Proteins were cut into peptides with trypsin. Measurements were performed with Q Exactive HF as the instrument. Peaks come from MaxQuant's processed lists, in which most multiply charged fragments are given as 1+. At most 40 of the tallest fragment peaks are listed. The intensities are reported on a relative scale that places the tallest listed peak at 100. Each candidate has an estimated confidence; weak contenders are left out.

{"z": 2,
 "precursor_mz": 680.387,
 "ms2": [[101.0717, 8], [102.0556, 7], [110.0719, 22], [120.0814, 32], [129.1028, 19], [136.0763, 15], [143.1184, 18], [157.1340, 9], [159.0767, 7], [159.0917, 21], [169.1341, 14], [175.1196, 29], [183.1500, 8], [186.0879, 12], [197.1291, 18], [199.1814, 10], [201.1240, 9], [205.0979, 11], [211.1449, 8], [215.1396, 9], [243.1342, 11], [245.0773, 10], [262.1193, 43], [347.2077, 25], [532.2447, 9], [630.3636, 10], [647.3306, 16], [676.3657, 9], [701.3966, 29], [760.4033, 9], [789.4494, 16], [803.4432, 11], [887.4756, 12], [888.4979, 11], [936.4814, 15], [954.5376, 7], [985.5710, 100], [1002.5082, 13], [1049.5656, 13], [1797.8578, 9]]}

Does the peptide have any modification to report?
No.

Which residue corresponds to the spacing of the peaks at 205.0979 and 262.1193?
Taking the difference yields 57.0214, in agreement with glycine (G), residue mass 57.0215.

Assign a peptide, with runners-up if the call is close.
FGGIPVLTLGTER
Match confidence: 0.99

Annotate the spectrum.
{"102.0556": "imm. E", "120.0814": "imm. F", "175.1196": "y1", "205.0979": "b2", "262.1193": "b3", "676.3657": "y6", "789.4494": "y7", "985.5710": "y9"}

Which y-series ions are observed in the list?
y1, y6, y7 and y9.

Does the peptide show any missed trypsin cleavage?
It has none.

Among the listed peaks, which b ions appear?
b2 and b3.